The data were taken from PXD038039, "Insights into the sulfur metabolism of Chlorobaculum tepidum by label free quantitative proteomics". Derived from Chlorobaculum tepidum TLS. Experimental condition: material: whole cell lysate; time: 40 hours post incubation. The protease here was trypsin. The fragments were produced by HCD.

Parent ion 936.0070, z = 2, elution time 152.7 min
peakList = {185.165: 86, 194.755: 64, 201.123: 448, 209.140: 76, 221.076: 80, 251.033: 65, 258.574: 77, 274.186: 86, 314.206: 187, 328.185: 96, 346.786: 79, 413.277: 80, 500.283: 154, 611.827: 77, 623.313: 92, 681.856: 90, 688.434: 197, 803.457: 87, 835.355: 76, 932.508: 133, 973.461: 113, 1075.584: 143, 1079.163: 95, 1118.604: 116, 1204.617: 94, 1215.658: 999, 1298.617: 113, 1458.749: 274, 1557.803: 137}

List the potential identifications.
TVIVDQPSVEDTVSILR
Conf.: 99%

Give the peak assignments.
b2 (201.123) | b3 (314.206) | int. IVD (328.185) | b4 (413.277) | y6 (688.434) | y7 (803.457) | y8 (932.508) | y10 (1118.604) | y11 (1215.658) | y13 (1458.749) | y14 (1557.803)